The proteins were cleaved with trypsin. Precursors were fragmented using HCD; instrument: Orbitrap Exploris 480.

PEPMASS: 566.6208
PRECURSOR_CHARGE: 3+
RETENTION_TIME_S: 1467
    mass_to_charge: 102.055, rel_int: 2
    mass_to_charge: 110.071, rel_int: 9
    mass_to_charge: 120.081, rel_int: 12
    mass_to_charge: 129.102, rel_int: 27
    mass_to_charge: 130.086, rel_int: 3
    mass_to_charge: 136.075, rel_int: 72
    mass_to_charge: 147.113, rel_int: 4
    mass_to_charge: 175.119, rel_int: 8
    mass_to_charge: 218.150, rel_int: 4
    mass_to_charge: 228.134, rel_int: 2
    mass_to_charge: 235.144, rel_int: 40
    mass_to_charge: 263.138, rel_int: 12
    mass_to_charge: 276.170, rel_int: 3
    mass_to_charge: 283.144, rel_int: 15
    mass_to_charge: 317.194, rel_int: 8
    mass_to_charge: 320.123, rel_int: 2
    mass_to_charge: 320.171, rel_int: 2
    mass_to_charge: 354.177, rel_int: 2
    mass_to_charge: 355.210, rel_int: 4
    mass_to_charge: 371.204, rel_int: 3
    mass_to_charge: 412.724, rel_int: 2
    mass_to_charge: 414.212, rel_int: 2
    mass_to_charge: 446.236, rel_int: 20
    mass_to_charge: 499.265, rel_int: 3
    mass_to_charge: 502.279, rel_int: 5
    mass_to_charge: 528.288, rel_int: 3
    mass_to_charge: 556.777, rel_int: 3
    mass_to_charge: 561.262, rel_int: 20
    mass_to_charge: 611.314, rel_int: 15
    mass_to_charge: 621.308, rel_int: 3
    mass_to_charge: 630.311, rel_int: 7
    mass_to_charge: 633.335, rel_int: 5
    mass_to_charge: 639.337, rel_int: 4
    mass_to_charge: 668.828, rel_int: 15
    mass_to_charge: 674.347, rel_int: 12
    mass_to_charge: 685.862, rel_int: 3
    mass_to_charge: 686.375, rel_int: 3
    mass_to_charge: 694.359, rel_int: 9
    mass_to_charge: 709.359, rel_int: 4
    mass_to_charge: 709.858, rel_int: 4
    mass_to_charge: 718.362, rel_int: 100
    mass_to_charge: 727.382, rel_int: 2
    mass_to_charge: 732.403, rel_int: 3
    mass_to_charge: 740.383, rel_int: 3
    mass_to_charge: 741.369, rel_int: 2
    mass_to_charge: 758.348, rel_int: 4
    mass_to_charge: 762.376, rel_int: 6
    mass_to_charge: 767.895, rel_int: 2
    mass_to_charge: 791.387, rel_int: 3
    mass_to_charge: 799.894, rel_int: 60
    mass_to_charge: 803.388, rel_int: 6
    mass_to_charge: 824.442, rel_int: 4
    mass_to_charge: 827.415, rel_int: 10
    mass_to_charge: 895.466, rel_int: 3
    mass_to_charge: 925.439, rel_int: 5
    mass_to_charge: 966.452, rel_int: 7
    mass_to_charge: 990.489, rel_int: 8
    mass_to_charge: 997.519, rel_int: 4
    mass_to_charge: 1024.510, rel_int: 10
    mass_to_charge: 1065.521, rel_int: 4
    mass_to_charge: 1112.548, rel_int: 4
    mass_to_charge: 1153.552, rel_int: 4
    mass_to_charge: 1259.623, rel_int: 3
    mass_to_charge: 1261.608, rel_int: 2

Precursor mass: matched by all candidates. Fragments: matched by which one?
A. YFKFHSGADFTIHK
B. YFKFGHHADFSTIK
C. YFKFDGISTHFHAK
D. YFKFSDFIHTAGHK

Final answer: C, YFKFDGISTHFHAK. The number of matched b and y ions is 7 for A, 7 for B, 18 for C and 7 for D.

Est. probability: 99%
Peak labels: 110.071: imm. H | 120.081: imm. F | 129.102: y1-H2O | 130.086: y1-NH3 | 136.075: imm. Y | 147.113: y1 | 218.150: y2 | 283.144: a2 | 320.123: internal FDG | 320.171: y5++ | 355.210: y3 | 414.212: y7++ | 499.265: y9++ | 502.279: y4 | 556.777: y10++ | 621.308: y11-H2O++ | 630.311: y11++ | 639.337: y5 | 694.359: y12++ | 740.383: y6 | 758.348: b6 | 767.895: y13++ | 827.415: y7 | 997.519: y9 | 1112.548: y10 | 1259.623: y11
Likely interfering peptide: VYVDRVYEIDEAAR, charge 3, m/z 566.62; its peaks: 175.119: y1 | 263.138: b2 | 317.194: y3 | 446.236: y4 | 561.262: y5 | 633.335: b5 | 674.347: y6 | 732.403: b6 | 803.388: y7 | 895.466: b7 | 966.452: y8 | 1024.510: b8 | 1065.521: y9